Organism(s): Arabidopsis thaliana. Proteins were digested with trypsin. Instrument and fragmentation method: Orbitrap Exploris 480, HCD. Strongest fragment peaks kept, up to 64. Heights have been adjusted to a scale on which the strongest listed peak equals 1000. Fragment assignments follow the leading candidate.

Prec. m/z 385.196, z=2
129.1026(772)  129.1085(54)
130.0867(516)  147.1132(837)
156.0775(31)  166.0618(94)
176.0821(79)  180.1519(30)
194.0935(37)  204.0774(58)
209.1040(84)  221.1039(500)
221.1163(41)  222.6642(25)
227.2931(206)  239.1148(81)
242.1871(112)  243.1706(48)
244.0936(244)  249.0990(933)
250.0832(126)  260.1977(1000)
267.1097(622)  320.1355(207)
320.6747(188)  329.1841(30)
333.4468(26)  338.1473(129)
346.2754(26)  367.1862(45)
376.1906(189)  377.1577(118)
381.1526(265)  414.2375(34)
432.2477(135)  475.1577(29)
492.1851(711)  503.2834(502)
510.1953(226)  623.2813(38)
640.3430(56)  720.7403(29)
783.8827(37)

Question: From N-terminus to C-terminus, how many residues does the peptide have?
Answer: It contains 7 residues.

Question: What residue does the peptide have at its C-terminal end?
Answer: Residue: lysine (K).

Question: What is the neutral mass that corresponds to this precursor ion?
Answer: It is 768.377 Da, since (m/z − 1.00728) × 2 gives that value.

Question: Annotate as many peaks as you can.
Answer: 147.1132: y1 +K, 260.1977: y2 +L, 432.2477: y4 +GD, 503.2834: y5 +A, 640.3430: y6 +H, 320.6747: y6²⁺, 267.1097: b2 +EH, 338.1473: b3 +A, 510.1953: b5 +GD, 623.2813: b6 +L, 129.1026: y1-H2O, 130.0867: y1-NH3, 242.1871: y2-H2O, 243.1706: y2-NH3, 414.2375: y4-H2O, 249.0990: b2-H2O, 320.1355: b3-H2O, 377.1577: b4-H2O, 492.1851: b5-H2O, 239.1148: a2, 376.1906: precursor-H2O²⁺, 209.1040: internal HA, 244.0936: internal AGD, 381.1526: internal HAGD

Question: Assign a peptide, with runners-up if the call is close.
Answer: EHAGDLK
Confidence: 0.99

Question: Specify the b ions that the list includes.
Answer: b2, b3, b5 and b6.

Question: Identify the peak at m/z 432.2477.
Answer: The ion observed at m/z 432.2477 is y4. It represents the last 4 residues (GDLK), charge 1+.